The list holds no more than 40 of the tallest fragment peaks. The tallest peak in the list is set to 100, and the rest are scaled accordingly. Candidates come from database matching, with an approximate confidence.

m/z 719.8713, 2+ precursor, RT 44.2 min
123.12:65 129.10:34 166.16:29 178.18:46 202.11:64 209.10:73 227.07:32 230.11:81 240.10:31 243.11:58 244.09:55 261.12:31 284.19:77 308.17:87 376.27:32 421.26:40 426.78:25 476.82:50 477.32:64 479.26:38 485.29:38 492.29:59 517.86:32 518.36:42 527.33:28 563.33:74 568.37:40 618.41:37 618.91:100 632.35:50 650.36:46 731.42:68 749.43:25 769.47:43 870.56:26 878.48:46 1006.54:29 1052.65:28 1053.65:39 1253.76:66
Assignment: AHVLAASVEQATQN
Match probability: 99%
Theoretical neutral mass: 1437.7212 Da
Error: +4.8 ppm
Intensity explained: 43%
Interpreted peaks: 261.12 y2, 209.10 b2, 308.17 b3, 421.26 b4, 492.29 b5, 563.33 b6, 650.36 b7, 749.43 b8, 878.48 b9, 1006.54 b10, 243.11 y2-H2O, 244.09 y2-NH3, 632.35 b7-H2O, 731.42 b8-H2O, 230.11 internal-AAS

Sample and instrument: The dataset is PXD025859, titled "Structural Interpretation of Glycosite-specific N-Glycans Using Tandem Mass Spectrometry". Sample conditions: organism: Mus musculus; material: brain; treatment: hexosaminidase. Proteins were cut into peptides with trypsin. Instrument and fragmentation method: Orbitrap Fusion Lumos, HCD.